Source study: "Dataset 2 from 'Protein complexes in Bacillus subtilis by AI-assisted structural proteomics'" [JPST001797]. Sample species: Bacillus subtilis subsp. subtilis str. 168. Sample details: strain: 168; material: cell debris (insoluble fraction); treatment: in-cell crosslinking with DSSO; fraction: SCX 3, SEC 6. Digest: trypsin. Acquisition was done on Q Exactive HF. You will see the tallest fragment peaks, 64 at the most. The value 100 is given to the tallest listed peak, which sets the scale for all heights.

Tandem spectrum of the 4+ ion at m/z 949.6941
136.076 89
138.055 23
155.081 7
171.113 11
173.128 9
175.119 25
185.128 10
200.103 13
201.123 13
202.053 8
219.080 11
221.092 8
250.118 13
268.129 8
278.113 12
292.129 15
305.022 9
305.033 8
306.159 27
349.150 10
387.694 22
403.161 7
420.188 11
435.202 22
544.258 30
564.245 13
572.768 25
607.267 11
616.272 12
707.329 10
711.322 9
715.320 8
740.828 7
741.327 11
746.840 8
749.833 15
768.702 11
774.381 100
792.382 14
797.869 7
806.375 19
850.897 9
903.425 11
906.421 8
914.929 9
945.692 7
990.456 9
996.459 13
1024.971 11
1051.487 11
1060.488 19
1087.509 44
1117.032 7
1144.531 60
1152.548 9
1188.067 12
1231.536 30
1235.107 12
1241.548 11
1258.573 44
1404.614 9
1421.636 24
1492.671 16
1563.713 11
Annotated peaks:
175.119  y1 +R
306.159  y2 +M
435.202  y3 +E
564.245  y4 +E
774.381  y6 +PL
387.694  y6++
903.425  y7 +E
990.456  y8 +S
1087.509  y9 +P
544.258  y9++
1144.531  y10 +G
572.768  y10++
1258.573  y11 +N
1421.636  y12 +Y
711.322  y12++
1492.671  y13 +A
746.840  y13++
1563.713  y14 +A
219.080  b2 +AM(+15.99)
1231.536  b12
616.272  b12++
715.320  b14++ +PT
850.897  b17++ +SIA
914.929  b18++ +Q
996.459  b19++ +Y
1024.971  b20++ +G
1060.488  b21++ +A
1117.032  b22++ +I
1152.548  b23++ +A
1188.067  b24++ +A
1241.548  y11-NH3
1404.614  y12-NH3
155.081  b2-CH4SO
607.267  b12-H2O++
749.833  b15-H2O++
806.375  b16-H2O++
906.421  b18-NH3++
1051.487  b21-H2O++
292.129  a3
173.128  int SI-CO
185.128  int LA
200.103  int AQ
201.123  int SI
221.092  int YG
250.118  int YN-CO
278.113  int YN
349.150  int QYG
420.188  int AQYG
136.076  Y immonium
Potential peptides:
1) AM(+15.99)TNLASHSTSNPTSIAQYGAIAAYNGPSEPLEEMR, high
Formula: C160H251N45O58S2
Matched intensity: 86%
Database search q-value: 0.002
Protein match: Aspartate aminotransferase (aspB, P53001)
Position in protein: 258-293
Protein's organism: Bacillus subtilis
Measured neutral mass: 3794.747 Da
Stretches of unproven order: A1-M2, T3-N12, P13-T14, S15-A17, P31-L32